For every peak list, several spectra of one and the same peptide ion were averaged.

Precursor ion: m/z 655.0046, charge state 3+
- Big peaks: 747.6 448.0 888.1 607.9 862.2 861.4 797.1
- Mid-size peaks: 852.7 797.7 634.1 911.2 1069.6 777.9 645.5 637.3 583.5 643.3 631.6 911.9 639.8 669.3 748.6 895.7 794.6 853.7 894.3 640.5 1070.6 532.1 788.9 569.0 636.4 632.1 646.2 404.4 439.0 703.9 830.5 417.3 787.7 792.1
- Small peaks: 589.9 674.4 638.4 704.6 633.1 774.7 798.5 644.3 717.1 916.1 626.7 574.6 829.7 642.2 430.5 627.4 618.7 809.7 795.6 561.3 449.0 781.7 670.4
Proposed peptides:
#1 AAVEVSQLRDPQHDLER [99%]
PTMs: none
Molecular formula: C82H135N27O29
Calculated mass: 1961.9919 Da
Bond coverage: 11 of 16
Protein match: Cytochrome b-c1 complex subunit Rieske, mitochondrial (Uqcrfs1, P20788)
Position in protein: 188-204
Residues whose order the peaks leave open: R9-D10, P11-Q12, H13-D14, E16-R17
Fragment ions: y12++ (747.6), y7++ (448.0), y15+++ (607.9), y14++ (861.4), y13++ (797.1), y15++ (911.2), b10 (1069.6), y9++ (583.5), y10++ (639.8), y5 (669.3), y7 (894.3), b10 isotope (1070.6), y11++ (703.9), b15++ (830.5), y3 (417.3), y5 isotope (670.4)

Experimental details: Organism of origin: Rattus norvegicus. Fragmentation type: CID. Expect fragment mass errors of up to 0.5 m/z.